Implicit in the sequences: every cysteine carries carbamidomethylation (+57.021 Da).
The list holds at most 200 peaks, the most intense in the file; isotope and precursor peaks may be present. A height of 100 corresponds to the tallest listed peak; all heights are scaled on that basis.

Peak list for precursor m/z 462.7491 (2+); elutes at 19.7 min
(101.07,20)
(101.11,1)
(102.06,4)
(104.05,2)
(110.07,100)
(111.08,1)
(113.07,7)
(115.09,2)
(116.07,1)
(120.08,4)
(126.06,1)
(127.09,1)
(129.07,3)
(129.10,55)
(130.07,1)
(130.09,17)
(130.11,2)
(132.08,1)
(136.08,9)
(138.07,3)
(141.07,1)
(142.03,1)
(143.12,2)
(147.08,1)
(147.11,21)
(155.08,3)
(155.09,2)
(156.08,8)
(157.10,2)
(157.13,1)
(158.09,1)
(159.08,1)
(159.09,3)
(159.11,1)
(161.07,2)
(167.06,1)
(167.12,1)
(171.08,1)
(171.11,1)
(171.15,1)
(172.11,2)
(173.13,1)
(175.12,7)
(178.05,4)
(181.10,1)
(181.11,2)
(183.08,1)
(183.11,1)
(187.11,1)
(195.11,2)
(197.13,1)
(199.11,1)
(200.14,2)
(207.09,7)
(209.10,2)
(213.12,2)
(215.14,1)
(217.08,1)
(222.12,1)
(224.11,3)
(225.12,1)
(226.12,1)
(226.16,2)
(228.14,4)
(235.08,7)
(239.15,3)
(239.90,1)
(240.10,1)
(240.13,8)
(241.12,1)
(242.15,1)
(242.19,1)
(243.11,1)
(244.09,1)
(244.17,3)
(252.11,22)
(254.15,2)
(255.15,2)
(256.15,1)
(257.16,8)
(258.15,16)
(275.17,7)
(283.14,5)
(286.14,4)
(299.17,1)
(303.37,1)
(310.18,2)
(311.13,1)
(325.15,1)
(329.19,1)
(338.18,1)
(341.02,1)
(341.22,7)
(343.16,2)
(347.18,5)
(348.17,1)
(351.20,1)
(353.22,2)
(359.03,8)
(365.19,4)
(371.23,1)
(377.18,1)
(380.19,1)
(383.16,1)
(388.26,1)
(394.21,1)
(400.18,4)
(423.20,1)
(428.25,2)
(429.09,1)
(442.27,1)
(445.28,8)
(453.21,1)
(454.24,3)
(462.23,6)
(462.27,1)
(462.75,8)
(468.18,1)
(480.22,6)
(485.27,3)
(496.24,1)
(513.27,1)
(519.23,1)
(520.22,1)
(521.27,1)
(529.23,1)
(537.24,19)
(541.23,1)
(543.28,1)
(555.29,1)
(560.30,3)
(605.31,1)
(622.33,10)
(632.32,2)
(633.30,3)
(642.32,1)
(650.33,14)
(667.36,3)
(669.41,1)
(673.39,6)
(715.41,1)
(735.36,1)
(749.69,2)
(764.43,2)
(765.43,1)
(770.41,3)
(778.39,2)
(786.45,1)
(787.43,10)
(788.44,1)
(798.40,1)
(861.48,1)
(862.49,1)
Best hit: HNLDGLQK 99%
Molecular formula: C39H65N13O13; Calculated monoisotopic mass: 923.4825 Da; Share of listed intensity explained: 68%; Backbone bonds with an ion: 7 of 7; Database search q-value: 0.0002; Neutral mass: 923.484 Da; Order not fixed by the main ion series: none
Matched peaks: 101.07 Q immonium, 101.11 K immonium, 110.07 H immonium, 111.08 H immonium 13C, 129.10 y1-18, 130.09 y1-17, 130.11 y1-18 13C, 143.12 GL-28 internal, 147.11 y1, 171.11 GL internal, 200.14 NL-28 internal, 224.11 a2, 228.14 NL internal, 235.08 b2-17, 242.15 LQ internal, 252.11 b2, 257.16 y2-18, 258.15 y2-17, 275.17 y2, 286.14 LDG internal, 299.17 GLQ internal, 343.16 NLD internal, 347.18 b3-18, 348.17 b3-17, 365.19 b3, 371.23 y3-17, 388.26 y3, 400.18 NLDG internal, 428.25 y4-17, 445.28 y4, 454.24 p-17(2+), 462.75 p(2+), 480.22 b4, 519.23 b5-18, 520.22 b5-17, 537.24 b5, 543.28 y5-17, 560.30 y5, 622.33 a6, 632.32 b6-18, 633.30 b6-17, 650.33 b6, 673.39 y6, 770.41 y7-17, 778.39 b7, 787.43 y7, 788.44 y7 13C

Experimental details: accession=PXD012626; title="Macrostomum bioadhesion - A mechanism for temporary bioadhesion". Sample from Macrostomum lignano. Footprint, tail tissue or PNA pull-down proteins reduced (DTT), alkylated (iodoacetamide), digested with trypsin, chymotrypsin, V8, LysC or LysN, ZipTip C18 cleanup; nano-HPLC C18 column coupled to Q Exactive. Sample details: strain: DV1; material: tail tissue; extract: deglycosylated. Digestion protease: trypsin. Setup: Q Exactive, HCD.